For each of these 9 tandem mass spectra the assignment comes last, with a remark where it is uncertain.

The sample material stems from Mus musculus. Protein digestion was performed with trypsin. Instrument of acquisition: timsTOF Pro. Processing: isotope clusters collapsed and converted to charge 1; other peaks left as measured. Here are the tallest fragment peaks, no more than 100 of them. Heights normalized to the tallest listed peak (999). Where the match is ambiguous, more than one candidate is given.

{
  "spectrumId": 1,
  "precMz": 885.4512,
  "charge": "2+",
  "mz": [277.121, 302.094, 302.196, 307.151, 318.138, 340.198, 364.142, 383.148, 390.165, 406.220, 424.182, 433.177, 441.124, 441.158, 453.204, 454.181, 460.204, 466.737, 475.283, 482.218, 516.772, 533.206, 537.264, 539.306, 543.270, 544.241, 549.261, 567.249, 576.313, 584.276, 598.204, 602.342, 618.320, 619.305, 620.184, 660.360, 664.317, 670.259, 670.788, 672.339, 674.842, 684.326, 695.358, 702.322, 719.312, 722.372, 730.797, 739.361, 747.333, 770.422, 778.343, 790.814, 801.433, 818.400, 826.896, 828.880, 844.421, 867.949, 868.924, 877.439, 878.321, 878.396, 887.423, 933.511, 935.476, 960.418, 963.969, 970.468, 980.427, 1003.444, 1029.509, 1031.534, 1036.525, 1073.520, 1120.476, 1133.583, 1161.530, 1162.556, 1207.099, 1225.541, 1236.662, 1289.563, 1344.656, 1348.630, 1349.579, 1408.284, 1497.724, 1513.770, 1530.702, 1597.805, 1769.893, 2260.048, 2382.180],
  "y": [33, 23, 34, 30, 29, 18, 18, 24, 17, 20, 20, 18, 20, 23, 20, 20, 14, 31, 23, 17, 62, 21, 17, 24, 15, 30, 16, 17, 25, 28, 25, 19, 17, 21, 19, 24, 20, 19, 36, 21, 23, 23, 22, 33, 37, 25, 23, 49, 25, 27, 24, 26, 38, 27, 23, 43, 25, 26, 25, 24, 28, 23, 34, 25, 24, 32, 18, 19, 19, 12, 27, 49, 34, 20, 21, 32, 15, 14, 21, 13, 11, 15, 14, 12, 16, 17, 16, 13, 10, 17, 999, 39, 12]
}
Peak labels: 537.264 y(4), 739.361 y(6), 549.261 y(9) 2+, 602.342 b(5), 801.433 b(7), 466.737 b(8) 2+, 1031.534 b(9), 674.842 b(12) 2+, 1769.893 parent
Assignment: RFGIQAQMVTTDFQK
Probability correct: 45%
Alternative assignments: another sequence or form 55%

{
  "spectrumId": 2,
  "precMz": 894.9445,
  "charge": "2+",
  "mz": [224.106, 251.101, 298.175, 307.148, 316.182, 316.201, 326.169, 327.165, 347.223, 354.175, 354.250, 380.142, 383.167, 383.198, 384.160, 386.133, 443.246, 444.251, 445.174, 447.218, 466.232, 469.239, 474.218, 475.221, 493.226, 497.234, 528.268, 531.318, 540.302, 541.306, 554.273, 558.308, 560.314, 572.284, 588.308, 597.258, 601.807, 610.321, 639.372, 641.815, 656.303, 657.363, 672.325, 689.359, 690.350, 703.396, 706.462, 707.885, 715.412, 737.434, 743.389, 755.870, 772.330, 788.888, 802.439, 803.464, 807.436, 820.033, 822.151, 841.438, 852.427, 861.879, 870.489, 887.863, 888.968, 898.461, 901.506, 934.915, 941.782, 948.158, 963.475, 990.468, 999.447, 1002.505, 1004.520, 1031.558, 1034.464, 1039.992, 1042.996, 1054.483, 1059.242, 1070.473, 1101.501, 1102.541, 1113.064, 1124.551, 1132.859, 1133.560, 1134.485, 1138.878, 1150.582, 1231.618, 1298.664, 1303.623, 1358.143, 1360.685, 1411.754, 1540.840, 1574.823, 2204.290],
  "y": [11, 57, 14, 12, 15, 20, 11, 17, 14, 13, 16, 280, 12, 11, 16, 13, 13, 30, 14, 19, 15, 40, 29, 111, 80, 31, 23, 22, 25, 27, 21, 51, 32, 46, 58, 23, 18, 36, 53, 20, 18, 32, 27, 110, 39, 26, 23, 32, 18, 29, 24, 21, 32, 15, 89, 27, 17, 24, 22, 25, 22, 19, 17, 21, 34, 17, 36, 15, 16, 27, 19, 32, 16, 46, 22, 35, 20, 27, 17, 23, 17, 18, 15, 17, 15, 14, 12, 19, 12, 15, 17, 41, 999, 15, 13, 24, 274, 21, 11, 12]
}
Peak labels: nothing assigned
Assignment: no peptide assigned

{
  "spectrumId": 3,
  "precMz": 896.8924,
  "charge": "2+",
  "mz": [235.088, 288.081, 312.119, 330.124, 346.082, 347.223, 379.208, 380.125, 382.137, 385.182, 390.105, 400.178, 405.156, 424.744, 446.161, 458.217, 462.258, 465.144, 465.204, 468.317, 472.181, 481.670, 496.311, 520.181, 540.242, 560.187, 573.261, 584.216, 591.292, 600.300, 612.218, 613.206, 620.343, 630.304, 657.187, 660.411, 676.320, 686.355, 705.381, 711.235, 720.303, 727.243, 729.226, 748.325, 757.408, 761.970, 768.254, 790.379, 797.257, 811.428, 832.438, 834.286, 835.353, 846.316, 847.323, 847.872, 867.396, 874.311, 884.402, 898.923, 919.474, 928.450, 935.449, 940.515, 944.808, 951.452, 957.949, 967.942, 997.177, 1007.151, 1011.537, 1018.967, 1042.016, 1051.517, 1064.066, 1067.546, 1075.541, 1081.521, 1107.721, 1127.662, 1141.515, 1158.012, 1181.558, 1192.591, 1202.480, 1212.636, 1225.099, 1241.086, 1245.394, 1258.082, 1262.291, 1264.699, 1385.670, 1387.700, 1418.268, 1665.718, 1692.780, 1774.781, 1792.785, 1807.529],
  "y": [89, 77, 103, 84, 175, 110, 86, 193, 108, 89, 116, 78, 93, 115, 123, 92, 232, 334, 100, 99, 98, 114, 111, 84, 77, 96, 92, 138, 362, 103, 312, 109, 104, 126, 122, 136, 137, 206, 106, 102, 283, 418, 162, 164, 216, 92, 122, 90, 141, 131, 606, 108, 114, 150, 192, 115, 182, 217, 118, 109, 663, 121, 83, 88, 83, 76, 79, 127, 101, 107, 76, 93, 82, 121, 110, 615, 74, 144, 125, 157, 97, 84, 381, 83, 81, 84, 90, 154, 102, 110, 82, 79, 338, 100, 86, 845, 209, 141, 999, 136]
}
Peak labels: nothing assigned
Assignment: unidentified

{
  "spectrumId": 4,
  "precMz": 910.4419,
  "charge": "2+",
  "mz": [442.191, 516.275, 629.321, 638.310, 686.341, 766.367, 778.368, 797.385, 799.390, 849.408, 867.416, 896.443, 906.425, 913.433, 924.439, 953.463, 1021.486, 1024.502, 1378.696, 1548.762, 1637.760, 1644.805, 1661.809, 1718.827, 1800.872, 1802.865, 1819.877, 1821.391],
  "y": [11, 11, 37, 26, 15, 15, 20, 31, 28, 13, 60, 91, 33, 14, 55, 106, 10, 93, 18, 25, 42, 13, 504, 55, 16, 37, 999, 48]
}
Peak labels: nothing assigned
Assignment: no reliable match

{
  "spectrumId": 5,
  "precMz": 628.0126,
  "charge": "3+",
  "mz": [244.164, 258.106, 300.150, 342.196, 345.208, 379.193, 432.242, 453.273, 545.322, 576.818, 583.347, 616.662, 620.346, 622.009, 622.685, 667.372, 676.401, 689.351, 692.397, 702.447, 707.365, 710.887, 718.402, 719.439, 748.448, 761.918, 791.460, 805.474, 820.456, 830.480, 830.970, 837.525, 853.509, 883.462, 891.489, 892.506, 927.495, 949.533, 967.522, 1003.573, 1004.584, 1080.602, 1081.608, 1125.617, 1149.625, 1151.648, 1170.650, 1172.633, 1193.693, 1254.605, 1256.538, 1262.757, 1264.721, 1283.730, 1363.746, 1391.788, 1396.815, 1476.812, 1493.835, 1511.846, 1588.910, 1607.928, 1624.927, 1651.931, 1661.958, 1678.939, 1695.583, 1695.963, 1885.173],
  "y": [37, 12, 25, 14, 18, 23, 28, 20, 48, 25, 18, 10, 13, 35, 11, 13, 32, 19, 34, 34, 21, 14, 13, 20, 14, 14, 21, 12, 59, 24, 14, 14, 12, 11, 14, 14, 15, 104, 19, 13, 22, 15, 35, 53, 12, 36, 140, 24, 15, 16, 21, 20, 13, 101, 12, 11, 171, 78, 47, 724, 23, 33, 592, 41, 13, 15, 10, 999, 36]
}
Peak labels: nothing assigned
Assignment: unidentified

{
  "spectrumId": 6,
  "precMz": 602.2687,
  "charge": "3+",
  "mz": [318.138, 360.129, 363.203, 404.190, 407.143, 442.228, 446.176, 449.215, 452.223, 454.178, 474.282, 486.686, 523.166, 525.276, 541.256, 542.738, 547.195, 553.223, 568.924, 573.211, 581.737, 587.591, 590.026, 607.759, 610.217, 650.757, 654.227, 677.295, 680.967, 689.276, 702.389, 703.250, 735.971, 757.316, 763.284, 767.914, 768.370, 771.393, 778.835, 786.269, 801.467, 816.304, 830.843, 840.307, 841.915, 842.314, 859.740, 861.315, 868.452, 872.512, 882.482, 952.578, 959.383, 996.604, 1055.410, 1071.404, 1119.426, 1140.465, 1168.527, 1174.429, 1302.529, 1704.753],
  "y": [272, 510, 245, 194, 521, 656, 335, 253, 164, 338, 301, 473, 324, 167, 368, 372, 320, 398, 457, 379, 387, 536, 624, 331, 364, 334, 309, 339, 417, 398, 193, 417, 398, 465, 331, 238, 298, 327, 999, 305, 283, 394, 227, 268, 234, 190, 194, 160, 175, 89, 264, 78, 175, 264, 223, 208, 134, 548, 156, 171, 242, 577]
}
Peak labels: nothing assigned
Assignment: no peptide assigned

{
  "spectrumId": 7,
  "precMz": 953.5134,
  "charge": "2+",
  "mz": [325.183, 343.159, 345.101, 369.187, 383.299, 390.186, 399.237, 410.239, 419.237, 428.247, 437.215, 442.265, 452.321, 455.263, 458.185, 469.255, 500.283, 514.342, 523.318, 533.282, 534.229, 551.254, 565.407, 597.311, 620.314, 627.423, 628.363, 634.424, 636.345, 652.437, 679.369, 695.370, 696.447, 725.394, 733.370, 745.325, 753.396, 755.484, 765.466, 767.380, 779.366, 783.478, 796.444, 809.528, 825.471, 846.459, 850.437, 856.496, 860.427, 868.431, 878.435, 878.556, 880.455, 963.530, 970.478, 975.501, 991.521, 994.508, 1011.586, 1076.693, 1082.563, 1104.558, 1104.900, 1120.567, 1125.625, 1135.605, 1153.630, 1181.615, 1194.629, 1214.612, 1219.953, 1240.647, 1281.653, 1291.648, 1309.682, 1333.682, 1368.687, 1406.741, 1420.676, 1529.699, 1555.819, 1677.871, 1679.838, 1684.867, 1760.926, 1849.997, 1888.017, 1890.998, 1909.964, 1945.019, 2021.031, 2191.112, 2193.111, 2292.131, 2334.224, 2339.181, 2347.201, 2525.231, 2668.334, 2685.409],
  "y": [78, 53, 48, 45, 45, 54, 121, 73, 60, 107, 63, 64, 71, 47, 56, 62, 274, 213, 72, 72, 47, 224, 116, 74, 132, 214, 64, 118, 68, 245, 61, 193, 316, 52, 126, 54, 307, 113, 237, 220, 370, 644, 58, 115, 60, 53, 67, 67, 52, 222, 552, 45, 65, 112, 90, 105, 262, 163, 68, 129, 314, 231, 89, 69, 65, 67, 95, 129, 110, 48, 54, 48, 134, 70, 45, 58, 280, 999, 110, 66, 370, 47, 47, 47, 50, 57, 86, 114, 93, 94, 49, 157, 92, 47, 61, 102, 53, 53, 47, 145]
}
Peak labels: nothing assigned
Assignment: unidentified

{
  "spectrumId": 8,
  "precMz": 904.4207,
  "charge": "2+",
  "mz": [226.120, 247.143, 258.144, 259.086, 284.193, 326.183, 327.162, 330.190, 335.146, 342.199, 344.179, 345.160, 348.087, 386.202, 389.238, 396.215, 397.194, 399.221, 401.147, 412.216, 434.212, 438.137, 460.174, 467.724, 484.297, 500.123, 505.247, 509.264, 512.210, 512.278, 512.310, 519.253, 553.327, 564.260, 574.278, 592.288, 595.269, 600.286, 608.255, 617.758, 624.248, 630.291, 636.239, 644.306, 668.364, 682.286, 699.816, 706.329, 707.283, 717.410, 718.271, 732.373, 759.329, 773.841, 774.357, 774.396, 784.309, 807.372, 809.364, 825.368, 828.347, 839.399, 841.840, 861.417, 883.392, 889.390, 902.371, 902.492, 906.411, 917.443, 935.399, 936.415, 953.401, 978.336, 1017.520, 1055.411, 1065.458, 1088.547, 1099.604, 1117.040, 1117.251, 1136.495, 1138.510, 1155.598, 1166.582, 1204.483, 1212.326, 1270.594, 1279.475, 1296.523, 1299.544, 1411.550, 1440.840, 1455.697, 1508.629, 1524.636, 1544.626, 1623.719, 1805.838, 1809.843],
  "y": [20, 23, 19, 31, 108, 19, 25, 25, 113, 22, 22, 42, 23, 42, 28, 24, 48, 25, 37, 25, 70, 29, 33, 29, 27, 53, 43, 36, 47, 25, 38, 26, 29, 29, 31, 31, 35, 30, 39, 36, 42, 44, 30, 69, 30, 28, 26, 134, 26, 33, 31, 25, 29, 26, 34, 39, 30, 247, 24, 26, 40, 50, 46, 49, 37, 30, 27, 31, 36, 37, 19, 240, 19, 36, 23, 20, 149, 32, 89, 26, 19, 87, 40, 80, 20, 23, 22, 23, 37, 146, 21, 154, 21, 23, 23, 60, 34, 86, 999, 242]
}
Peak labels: nothing assigned
Assignment: not identified

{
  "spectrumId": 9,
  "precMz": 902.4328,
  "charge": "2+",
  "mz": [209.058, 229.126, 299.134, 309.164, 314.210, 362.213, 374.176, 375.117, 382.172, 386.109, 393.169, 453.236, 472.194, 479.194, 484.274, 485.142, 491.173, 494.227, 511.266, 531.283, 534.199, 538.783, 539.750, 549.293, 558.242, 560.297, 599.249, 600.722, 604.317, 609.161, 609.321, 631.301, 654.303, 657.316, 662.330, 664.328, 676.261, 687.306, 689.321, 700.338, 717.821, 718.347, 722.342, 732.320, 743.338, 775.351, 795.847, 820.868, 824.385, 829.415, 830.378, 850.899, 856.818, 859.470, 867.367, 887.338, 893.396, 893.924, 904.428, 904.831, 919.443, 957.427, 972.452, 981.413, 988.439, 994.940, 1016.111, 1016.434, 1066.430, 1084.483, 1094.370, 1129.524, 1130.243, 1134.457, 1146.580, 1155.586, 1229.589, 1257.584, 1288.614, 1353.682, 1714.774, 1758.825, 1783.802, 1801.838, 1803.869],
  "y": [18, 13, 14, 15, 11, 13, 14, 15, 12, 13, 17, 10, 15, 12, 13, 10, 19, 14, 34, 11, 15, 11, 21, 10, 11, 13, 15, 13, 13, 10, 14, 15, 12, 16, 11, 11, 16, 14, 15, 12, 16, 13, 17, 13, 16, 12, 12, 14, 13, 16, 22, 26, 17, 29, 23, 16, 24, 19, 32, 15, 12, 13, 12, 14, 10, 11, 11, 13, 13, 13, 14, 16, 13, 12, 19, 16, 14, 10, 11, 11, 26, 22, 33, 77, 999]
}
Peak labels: 859.470 y(8), 1146.580 y(11), 1016.434 b(9), 1129.524 b(10), 1257.584 b(11), 722.342 y(13)-H2O 2+, 820.868 b(15)-NH3 2+, 1229.589 a(11), 893.924 parent-NH3 2+, 1803.869 parent
Assignment: GREEWESAALQNANTK
Probability correct: 45%
Alternative assignments: another sequence or form 55%